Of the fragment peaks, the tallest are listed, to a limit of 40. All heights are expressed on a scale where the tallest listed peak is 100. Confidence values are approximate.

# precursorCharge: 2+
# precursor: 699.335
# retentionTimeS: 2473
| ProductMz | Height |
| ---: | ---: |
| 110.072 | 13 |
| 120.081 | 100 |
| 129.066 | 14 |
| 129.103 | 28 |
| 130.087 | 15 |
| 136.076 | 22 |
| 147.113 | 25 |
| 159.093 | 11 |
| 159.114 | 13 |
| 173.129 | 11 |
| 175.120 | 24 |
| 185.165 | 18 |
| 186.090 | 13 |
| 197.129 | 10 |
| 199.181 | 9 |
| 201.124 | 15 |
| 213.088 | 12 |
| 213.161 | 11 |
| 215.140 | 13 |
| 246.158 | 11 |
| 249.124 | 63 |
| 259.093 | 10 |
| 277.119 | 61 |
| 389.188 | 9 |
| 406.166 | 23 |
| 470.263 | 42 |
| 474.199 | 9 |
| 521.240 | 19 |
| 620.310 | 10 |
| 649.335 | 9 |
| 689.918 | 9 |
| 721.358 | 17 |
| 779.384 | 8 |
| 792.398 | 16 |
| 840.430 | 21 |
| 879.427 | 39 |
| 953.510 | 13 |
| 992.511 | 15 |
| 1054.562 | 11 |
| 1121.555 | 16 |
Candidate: FEELSATVDQMK
Posterior probability: 99%
Could also be: n/a
Modified residues: none | Formula: C60H96N14O22S | Matched intensity: 61% | Bonds covered: 8 of 11 | Measured neutral mass: 1396.655 Da | Order not fixed by the main ion series: F1-E2, D9-M11
Labelled peaks:
147.113,y1
521.240,y4
620.310,y5
721.358,y6
792.398,y7
879.427,y8
992.511,y9
1121.555,y10
277.119,b2
406.166,b3
129.103,y1-H2O
130.087,y1-NH3
389.188,y3-NH3
249.124,a2
173.129,internal LS-CO
201.124,internal LS
259.093,internal EE
120.081,imm F

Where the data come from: The protease here was trypsin. Precursor fragmentation: HCD.